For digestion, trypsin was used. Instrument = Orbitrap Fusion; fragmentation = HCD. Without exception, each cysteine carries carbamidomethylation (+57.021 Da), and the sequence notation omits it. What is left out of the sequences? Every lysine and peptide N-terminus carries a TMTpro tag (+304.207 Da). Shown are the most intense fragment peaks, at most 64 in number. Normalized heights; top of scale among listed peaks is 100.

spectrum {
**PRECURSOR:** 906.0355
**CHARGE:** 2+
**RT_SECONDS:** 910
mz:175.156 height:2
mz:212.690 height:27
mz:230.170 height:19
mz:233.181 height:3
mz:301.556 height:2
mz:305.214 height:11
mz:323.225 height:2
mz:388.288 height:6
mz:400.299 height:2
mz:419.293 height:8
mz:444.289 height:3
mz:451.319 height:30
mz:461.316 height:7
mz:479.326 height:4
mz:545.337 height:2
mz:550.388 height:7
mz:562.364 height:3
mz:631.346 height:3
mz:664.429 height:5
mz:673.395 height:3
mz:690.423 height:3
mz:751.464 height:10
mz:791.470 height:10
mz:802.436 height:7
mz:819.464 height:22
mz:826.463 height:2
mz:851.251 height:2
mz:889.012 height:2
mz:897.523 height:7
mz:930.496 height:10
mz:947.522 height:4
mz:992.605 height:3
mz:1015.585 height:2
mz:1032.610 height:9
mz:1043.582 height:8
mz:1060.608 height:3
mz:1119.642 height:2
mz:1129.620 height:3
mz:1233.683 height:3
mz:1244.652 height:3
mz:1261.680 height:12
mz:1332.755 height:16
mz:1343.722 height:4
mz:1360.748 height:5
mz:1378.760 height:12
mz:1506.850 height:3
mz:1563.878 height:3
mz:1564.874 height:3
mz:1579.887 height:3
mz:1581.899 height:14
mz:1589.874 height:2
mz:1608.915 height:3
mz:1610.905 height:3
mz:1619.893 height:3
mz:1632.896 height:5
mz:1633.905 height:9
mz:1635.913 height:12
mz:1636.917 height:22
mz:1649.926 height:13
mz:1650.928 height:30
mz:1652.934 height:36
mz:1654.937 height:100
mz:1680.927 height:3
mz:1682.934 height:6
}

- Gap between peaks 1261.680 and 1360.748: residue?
  Gap of 99.068 observed, consistent with residue mass 99.068 for valine (V).

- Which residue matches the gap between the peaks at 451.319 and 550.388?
  Measured gap 99.069 versus residue mass 99.068: a match to valine (V).

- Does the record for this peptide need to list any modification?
  No, there is none to report.

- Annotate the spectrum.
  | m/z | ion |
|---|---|
| 451.319 | y1 |
| 819.464 | b4 |
| 1332.755 | y9-H2O |
| 1261.680 | b8 |
| 305.214 | whole tag |
| 930.496 | b5-NH3 |
| 751.464 | y4 |
| 791.470 | a4 |
| 1032.610 | a6 |
| 1043.582 | b6-NH3 |
| 897.523 | precursor-NH3 2+ |
| 802.436 | b4-NH3 |
| 461.316 | b1 |
| 550.388 | y2 |
| 664.429 | y3 |
| 1360.748 | b9 |
| 947.522 | b5 |
| 1343.722 | b9-NH3 |
| 1244.652 | b8-NH3 |
| 992.605 | y6 |
| 690.423 | b3 |
| 1233.683 | a8 |
| 1060.608 | b6 |
| 631.346 | b8 2+ |
| 1129.620 | b7-H2O |
| 673.395 | b3-NH3 |
| 562.364 | b2 |
| 545.337 | b2-NH3 |

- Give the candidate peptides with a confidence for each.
  1. RTQEQISNVK	firm, 99%

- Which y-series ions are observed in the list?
  y1, y2, y3, y4 and y6.

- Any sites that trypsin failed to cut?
  The count is 1, after R1.

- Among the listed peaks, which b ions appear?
  b1, b2, b3, b4, b5, b6, b8 and b9.